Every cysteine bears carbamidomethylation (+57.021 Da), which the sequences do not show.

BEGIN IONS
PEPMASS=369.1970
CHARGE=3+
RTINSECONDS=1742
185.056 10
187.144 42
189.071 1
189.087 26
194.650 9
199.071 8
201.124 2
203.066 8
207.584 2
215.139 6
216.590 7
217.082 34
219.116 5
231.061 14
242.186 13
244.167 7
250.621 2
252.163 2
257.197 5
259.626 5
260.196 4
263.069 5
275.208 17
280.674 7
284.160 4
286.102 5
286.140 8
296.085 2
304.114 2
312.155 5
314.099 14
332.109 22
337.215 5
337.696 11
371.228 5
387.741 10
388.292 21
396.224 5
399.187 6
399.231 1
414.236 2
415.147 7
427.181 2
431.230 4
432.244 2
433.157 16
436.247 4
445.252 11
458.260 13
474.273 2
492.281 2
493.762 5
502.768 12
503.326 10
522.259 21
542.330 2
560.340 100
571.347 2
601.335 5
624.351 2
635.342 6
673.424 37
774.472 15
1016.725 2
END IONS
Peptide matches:
- TDDTIGDLKK 99%
Calculated monoisotopic mass: 1104.5663 Da
Matched intensity: 74%
Backbone bonds with an ion: 8 of 9
Order not shown by the fragments: none
Fragment matches:
internal-TI-CO 187.14
a2 189.09
y3^2 194.65
b2-H2O 199.07
internal-DD-CO 203.07
internal-TI 215.14
b2 217.08
internal-DD 231.06
internal-LK 242.19
y4^2 252.16
y2-H2O 257.20
y2 275.21
y5^2 280.67
internal-IGD 286.14
a3 304.11
b3-H2O 314.10
b3 332.11
y6^2 337.22
y7^2 387.74
y3 388.29
internal-GDLK 414.24
b4-H2O 415.15
b4 433.16
y8-H2O^2 436.25
y8^2 445.25
y9-H2O^2 493.76
y9^2 502.77
y5-H2O 542.33
y5 560.34
y6 673.42
y7 774.47

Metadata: Organism of origin: Homo sapiens. Experimental condition: run type: fraction series; material: cell lysate tryptic digest; method: 2D SCX-RP UHPLC-MS/MS, short gradients; fraction: SCX 20 mM salt step. Method used for fragmentation: HCD.